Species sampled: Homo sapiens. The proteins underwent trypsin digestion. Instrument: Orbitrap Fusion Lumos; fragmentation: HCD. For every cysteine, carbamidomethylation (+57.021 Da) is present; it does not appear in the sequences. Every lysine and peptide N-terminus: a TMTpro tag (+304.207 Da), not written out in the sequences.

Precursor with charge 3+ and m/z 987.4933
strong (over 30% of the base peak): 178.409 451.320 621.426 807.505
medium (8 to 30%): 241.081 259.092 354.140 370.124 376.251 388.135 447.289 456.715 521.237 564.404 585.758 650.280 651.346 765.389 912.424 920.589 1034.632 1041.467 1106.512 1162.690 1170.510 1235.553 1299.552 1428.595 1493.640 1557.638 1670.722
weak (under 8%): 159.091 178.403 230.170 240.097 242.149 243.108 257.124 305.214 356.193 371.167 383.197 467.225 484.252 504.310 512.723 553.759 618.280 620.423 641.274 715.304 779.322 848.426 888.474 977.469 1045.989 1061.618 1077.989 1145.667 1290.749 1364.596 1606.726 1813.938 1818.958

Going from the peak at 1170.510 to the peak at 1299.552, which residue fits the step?
The interval measures 129.042 and matches glutamate (E), residue mass 129.043.

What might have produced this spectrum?
AAGM[+15.9949]NM[+15.9949]EEEEELQQNLWGLK [99%]

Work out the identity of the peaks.
| m/z | ion |
|---|---|
| 159.091 | imm(W) |
| 241.081 | int EE-18 |
| 242.149 | int LQ |
| 243.108 | int QN |
| 257.124 | int QQ |
| 259.092 | int EE |
| 305.214 | whole tag |
| 356.193 | int QNL |
| 370.124 | int EEE-18 |
| 371.167 | int QQN |
| 376.251 | b_1 |
| 388.135 | int EEE |
| 447.289 | b_2 |
| 451.320 | y_1 |
| 484.252 | int LQQN |
| 504.310 | b_3 |
| 564.404 | y_2 |
| 621.426 | y_3 |
| 651.346 | b_4 |
| 765.389 | b_5 |
| 807.505 | y_4 |
| 848.426 | b_6-64 |
| 912.424 | b_6 |
| 920.589 | y_5 |
| 977.469 | b_7-64 |
| 1034.632 | y_6 |
| 1041.467 | b_7 |
| 1106.512 | b_8-64 |
| 1145.667 | y_7-17 |
| 1162.690 | y_7 |
| 1170.510 | b_8 |
| 1235.553 | b_9-64 |
| 1290.749 | y_8 |
| 1299.552 | b_9 |
| 1364.596 | b_10-64 |
| 1428.595 | b_10 |
| 1493.640 | b_11-64 |
| 1557.638 | b_11 |
| 1606.726 | b_12-64 |
| 1670.722 | b_12 |

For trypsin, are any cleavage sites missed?
No missed sites.